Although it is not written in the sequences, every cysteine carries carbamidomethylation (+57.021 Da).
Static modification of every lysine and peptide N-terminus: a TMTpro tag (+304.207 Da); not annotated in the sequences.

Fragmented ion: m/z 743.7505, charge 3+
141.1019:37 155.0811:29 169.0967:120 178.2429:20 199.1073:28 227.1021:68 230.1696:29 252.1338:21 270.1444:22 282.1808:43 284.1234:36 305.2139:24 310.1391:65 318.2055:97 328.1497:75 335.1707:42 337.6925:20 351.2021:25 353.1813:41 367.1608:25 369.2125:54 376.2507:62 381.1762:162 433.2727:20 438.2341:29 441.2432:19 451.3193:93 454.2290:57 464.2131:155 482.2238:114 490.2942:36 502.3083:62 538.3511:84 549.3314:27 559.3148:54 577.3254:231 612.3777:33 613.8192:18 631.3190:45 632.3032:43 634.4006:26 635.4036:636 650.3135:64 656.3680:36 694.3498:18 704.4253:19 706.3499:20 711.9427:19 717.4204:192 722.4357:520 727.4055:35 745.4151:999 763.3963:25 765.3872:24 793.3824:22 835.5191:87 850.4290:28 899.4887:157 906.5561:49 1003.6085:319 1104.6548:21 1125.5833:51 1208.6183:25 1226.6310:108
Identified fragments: internal PA-CO at 141.1019, internal PG at 155.0811, internal PA at 169.0967, internal TP at 199.1073, internal PE at 227.1021, internal PGP at 252.1338, internal TPA at 270.1444, internal PAI at 282.1808, internal GPE at 284.1234, whole tag at 305.2139, internal PET-H2O at 310.1391, y3^2 at 318.2055, internal PET at 328.1497, internal SPAP at 353.1813, internal PAIS at 369.2125, b1 at 376.2507, internal PGPE at 381.1762, b2 at 433.2727, y1 at 451.3193, internal PGPET at 482.2238, b3 at 490.2942, y7^2 at 502.3083, y2 at 538.3511, a4 at 549.3314, b4-H2O at 559.3148, b4 at 577.3254, y3 at 635.4036, b5-H2O at 656.3680, y4-H2O at 704.4253, a6 at 717.4204, y4 at 722.4357, b6-H2O at 727.4055, b6 at 745.4151, y5 at 835.5191, b8 at 899.4887, y6 at 906.5561, y7 at 1003.6085, y8 at 1104.6548, b10 at 1125.5833, b11-H2O at 1208.6183, b11 at 1226.6310
Proposed sequence: AGGSPAPGPETPAISPSK
How sure: very high, 99%
Runners-up: nothing close
Formula: C86[13C]14H163N21[15N]4O31 | Theoretical neutral mass: 2228.2298 Da | Mass error: -0.1 ppm | Intensity explained: 86% | Bonds covered: 14 of 17 | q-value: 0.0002 | Species: Homo sapiens | Measured neutral mass: 2228.230 Da | Stretches of unproven order: P5-A6, P7-G8, P9-E10

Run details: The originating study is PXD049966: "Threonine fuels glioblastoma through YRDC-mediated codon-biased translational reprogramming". Sample: Homo sapiens. Conditions of this sample: strain: GSC456; material: glioblastoma stem cells; health: glioblastoma; fraction: 04. Protease used: trypsin. Measured on Orbitrap Fusion Lumos (HCD).